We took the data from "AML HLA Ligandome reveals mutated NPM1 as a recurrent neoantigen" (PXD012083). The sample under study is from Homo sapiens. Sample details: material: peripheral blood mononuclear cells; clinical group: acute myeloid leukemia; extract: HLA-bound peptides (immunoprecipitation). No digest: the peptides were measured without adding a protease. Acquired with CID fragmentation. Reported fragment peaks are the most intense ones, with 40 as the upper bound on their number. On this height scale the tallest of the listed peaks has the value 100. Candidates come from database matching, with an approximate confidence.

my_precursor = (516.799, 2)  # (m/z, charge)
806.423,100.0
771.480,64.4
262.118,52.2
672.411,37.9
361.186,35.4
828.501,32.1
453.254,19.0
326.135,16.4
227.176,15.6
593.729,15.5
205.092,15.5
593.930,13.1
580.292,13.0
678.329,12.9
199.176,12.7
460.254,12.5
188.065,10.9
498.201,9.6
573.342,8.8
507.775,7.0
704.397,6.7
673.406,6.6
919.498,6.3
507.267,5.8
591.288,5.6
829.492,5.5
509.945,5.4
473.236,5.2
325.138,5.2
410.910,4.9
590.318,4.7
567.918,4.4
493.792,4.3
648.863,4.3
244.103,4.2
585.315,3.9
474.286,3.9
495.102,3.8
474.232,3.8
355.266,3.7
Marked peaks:
y2 +GW: 262.118
y3 +V: 361.186
y4 +V: 460.254
y6 +SM: 678.329
y7 +K: 806.423
y8 +L: 919.498
b2 +IL: 227.176
b5 +KSM: 573.342
b6 +V: 672.411
b7 +V: 771.480
b8 +G: 828.501
Proposed sequence: ILKSMVVGW (99%)
Molecular formula: C49H81N11O11S
Intensity explained: 63%
Bond coverage: 7 of 8
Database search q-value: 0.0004
From protein: DNA polymerase epsilon catalytic subunit A (POLE, Q07864)
Location: 1794-1802
Precursor neutral mass: 1031.583 Da
Order not shown by the fragments: S4-M5